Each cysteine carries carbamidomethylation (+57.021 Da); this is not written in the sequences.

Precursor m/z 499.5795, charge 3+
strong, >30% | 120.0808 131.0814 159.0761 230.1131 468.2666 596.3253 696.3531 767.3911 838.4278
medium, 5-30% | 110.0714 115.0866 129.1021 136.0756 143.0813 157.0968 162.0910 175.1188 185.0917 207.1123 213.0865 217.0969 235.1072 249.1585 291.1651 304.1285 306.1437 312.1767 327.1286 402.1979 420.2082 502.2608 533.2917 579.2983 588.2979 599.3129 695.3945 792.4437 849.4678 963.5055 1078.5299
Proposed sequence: FSSPDNGPVQGVHR, 0.99
Modified residues: none
Formula: C64H97N21O21
Matched intensity: 38%
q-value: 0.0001
From protein: Asialoglycoprotein receptor-like 1 (LOC115581781, A0A671X8R6)
Location: 25-38
Organism: Sparus aurata
Observed mass: 1495.717 Da
Matched peaks: imm(H) at 110.0714, imm(F) at 120.0808, y1 at 175.1188, a2 at 207.1123, b2-H2O at 217.0969, b2 at 235.1072, b3-H2O at 304.1285, y2 at 312.1767, internal PDN at 327.1286, y4 at 468.2666, y5-NH3 at 579.2983, y11(2+) at 588.2979, y5 at 596.3253, y6 at 695.3945, y7 at 792.4437, y8 at 849.4678, y9 at 963.5055, y10 at 1078.5299

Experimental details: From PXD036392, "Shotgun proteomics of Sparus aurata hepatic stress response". The sample was prepared from Sparus aurata. Conditions of this sample: material: liver; trial: overcrowding; time: 54 days. The protease here was trypsin. Recorded on Q Exactive.